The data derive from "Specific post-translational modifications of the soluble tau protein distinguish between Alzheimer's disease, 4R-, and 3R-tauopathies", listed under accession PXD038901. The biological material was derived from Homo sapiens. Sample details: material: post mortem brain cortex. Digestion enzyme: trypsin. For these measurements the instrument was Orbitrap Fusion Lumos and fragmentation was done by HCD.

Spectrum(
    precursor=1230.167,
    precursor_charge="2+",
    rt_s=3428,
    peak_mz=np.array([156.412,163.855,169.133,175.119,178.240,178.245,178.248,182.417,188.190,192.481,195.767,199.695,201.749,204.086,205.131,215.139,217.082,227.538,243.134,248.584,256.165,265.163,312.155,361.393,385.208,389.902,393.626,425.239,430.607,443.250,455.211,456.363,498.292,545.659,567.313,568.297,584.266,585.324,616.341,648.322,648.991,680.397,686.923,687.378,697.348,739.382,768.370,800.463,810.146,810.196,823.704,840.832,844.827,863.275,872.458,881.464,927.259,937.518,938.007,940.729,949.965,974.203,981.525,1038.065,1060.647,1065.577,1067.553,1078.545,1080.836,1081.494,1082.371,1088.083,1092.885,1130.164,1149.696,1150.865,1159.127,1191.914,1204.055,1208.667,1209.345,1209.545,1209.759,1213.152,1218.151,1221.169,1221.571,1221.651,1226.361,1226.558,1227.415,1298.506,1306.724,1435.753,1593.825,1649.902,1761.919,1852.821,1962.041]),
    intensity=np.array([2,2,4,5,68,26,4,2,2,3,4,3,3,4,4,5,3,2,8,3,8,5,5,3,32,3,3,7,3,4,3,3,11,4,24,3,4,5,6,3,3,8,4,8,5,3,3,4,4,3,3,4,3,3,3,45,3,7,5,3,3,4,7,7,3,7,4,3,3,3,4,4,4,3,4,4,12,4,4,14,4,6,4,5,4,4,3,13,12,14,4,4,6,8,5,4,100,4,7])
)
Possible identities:
1. (+43.01)-VLELSIPASAEQIQHLAGAIAER (confidence 0.85)
2. other (confidence 0.15)
Elemental formula: C107H179N31O35
Monoisotopic mass: 2458.3180 Da
Matched intensity: 50%
Observed mass: 2458.319 Da
Stretches of unproven order: P7-A8, S9-A10, Q12-I13, G18-E22
Fragment matches:
175.119,y1
215.139,internal LE-CO
243.134,internal LE
256.165,b2
385.208,b3
443.250,internal LELS
498.292,b4
567.313,b5-H2O
584.266,internal PASAEQ
585.324,b5
616.341,y6
680.397,b6-H2O
687.378,y7
800.463,y8
872.458,y17-H2O^2+
881.464,y17^2+
937.518,y9
938.007,y18^2+
981.525,y19^2+
1038.065,y20^2+
1065.577,y10
1159.127,y22^2+
1221.169,precursor-H2O^2+
1221.651,precursor-NH3^2+
1306.724,y12
1435.753,y13
1593.825,y15
1761.919,y17
1962.041,y19